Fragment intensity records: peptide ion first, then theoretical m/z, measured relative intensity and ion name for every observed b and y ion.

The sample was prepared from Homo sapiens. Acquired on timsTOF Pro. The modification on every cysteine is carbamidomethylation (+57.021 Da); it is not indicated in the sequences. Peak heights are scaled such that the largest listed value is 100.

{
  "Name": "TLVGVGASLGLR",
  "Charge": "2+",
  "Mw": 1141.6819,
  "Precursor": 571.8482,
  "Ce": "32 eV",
  "peakList": [[215.139, 14.5, "b2+"], [288.203, 10.1, "y2+"], [314.207, 11.3, "b3+"], [371.229, 7.9, "b4+"], [458.309, 8.6, "y4+"], [470.297, 8.4, "b5+"], [545.341, 11.7, "y5+"], [616.378, 14.3, "y6+"], [673.399, 100.0, "y7+"], [772.468, 24.1, "y8+"], [798.472, 6.3, "b9+"], [829.489, 56.7, "y9+"], [928.557, 48.1, "y10+"], [1041.641, 3.5, "y11+"]]
}

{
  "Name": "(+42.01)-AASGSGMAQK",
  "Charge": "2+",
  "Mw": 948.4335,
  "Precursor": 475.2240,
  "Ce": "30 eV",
  "peakList": [[275.171, 6.6, "y2+"], [477.249, 47.4, "y4+"], [534.270, 99.3, "y5+"], [621.302, 100.0, "y6+"], [678.324, 57.7, "y7+"], [765.356, 16.8, "y8+"]]
}

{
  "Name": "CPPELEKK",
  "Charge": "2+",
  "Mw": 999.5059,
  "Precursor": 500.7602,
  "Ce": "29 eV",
  "peakList": [[275.208, 82.0, "y2+"], [355.143, 40.2, "b3+"], [517.334, 69.7, "y4+"], [646.377, 97.6, "y5+"], [726.313, 64.7, "b6+"], [743.430, 100.0, "y6+"], [840.483, 69.7, "y7+"]]
}